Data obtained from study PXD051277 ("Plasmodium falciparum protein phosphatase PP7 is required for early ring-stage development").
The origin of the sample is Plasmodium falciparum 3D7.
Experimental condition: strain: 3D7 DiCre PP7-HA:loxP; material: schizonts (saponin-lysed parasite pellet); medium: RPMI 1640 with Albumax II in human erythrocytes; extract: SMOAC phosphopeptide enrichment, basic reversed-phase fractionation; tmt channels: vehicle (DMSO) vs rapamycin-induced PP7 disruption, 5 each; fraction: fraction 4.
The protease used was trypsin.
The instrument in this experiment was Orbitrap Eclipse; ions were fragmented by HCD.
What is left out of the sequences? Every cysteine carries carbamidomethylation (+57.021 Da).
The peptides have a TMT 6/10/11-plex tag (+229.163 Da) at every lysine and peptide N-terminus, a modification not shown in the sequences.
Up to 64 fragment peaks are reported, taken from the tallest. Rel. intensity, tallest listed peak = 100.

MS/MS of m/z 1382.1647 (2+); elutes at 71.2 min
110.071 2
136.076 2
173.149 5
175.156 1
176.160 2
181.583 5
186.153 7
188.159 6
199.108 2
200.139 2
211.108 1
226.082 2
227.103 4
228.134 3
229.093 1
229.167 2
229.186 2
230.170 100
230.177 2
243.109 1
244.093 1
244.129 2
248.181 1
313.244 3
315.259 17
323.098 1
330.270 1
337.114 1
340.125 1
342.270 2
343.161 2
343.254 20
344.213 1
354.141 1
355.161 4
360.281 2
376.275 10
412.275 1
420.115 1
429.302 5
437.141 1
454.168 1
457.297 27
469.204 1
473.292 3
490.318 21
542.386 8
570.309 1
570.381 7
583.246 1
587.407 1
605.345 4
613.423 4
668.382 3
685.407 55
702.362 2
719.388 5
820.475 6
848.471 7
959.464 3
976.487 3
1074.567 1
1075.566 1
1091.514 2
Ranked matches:
- INLDYPEQNNNQDQENDNK (very high)
PTMs: only the fixed ones; Molecular formula: C109[13C]8H181N31[15N]2O44; Calculated mass: 2762.3149 Da; Precursor mass error: -0.0 ppm; Matched intensity: 84%
Peaks accounted for:
136.076	immonium Y
199.108	internal PE-CO
200.139	internal NL-CO
227.103	internal PE
228.134	internal NL
229.093	internal NN
230.170	tag ion
243.109	internal QN
244.093	internal QD
315.259	a1
343.161	internal NLD
343.254	b1
355.161	internal PEQ
376.275	y1
429.302	a2
457.297	b2
469.204	internal PEQN
473.292	y2-NH3
490.318	y2
542.386	a3
570.381	b3
583.246	internal PEQNN
605.345	y3
668.382	b4-NH3
685.407	b4
702.362	y4-NH3
719.388	y4
820.475	a5
848.471	b5
959.464	y6-NH3
976.487	y6
1074.567	b7
1075.566	b7 iso1
1091.514	y7